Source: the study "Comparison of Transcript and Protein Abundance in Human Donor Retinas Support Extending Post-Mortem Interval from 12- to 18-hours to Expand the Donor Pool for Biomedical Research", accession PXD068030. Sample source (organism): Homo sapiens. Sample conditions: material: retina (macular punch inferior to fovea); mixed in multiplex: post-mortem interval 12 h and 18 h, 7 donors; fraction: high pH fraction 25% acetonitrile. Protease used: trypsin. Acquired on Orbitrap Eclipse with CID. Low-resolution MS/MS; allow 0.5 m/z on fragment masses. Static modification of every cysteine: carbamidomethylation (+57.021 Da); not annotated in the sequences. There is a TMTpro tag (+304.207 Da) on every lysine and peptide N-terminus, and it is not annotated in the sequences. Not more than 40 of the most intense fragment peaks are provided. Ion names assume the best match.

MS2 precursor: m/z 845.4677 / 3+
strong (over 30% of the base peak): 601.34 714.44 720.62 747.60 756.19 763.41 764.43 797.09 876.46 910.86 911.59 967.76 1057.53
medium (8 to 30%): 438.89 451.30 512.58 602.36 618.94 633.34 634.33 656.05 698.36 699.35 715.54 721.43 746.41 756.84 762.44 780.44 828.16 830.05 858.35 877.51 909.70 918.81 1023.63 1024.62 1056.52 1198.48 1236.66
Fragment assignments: 601.34 = y5, 714.44 = y6, 756.19 = y13^2, 1236.66 = b8, 747.60 = b10^2, 797.09 = b11^2, 910.86 = b13^2, 967.76 = b14^2, 1023.63 = y9-H2O, 602.36 = y5 13C, 715.54 = y6 13C
Suggested sequence: IMQEAFLVQEVVELPVTER
Reliability: 90%
Formula: C108[13C]7H189N25[15N]2O34S
Precursor mass error: +1.0 ppm
Taxon: Homo sapiens
Stretches of unproven order: I1-F6, L7-V8, Q9-E10, V12-E13, P15-R19